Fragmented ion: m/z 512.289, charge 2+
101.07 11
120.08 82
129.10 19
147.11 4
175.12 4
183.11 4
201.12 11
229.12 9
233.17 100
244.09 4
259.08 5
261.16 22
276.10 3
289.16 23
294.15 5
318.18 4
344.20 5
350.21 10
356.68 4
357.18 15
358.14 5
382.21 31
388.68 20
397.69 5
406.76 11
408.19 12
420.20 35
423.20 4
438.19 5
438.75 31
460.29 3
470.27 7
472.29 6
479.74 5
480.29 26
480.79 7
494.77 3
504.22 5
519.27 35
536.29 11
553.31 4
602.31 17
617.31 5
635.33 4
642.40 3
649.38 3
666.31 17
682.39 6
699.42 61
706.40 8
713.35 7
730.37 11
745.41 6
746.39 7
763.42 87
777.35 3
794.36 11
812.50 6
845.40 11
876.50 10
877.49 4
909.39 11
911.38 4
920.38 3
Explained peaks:
  147.11 y1
  294.15 y2
  408.19 y3
  536.29 y4
  649.38 y5
  706.40 y6
  763.42 y7
  382.21 y7++
  876.50 y8
  438.75 y8++
  261.16 b2
  318.18 b3
  129.10 y1-H2O
  344.20 y3-CH4SO
  472.29 y4-CH4SO
  642.40 y6-CH4SO
  699.42 y7-CH4SO
  746.39 y7-NH3
  350.21 y7-CH4SO++
  812.50 y8-CH4SO
  406.76 y8-CH4SO++
  470.27 b5-H2O
  233.17 a2
  120.08 imm F
First choice: FLGGIKNM(ox)K
How sure: 0.99
Mods: oxidation on M8
Formula: C46H78N12O12S
Calculated monoisotopic mass: 1022.5583 Da
Intensity explained: 59%
Cleavages seen: 8 of 8
Probable second peptide in the scan: LDQM(ox)VMGGR (2+), giving y1 175.12, b2 229.12, y3 289.16, b3 357.18, y4 420.20, b4 504.22, y5 519.27, y6 666.31, y8 909.39

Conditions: organism=Acididesulfobacillus acetoxydans. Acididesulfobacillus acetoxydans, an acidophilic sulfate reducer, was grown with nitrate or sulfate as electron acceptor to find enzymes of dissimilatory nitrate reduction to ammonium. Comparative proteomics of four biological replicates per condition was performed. Cells sonicated, proteins reduced, alkylated, captured by protein aggregation capture, trypsin digested, C8 cleanup; nanoLC EASY-nLC1000 C18 50 min gradient, Orbitrap Exploris 480 DDA, MaxQuant LFQ. Digestion of the proteins employed trypsin. Spectra were recorded on Orbitrap Exploris 480 using HCD fragmentation.